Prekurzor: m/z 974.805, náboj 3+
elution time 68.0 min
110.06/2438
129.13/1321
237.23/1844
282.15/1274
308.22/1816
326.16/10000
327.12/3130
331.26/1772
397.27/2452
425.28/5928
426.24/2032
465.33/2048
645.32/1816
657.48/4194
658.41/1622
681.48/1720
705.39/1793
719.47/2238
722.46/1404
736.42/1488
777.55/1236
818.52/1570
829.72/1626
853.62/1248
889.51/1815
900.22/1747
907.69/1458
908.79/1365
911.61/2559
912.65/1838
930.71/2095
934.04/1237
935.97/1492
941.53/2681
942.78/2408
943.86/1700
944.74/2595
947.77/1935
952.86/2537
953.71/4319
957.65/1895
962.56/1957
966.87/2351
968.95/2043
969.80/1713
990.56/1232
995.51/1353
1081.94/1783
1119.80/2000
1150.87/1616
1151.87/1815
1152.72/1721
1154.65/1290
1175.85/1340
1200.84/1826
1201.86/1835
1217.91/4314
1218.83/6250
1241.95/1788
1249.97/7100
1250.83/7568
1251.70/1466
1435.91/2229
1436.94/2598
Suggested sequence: STHVPVGEDQVQHM(ox)ELVQDLAQGFNK, probability 90%
PTMs: oxidation on M14; Molecular formula: C125H196N36O43S; Backbone bonds with an ion: 7 of 25; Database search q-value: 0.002; Observed mass: 2921.393 Da; Residues the ladder does not order: S1-H3, P5-V6, G7-M14, E15-L16, V17-D19, L20-Q22, G23-K26
Interpreted peaks: 465.33 -> y4, 777.55 -> y7, 1119.80 -> y10, 681.48 -> y12 2+, 1151.87 -> y20 2+, 1249.97 -> y22 2+, 326.16 -> b3, 425.28 -> b4, 129.13 -> y1-H2O, 308.22 -> b3-H2O, 397.27 -> a4, 968.95 -> prec-H2O 3+, 110.06 -> imm(H), 426.24 -> b4 13C

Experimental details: Protein digestion was performed with trypsin. Measured on Orbitrap Eclipse. MS2 resolution: low (0.5 m/z tolerance).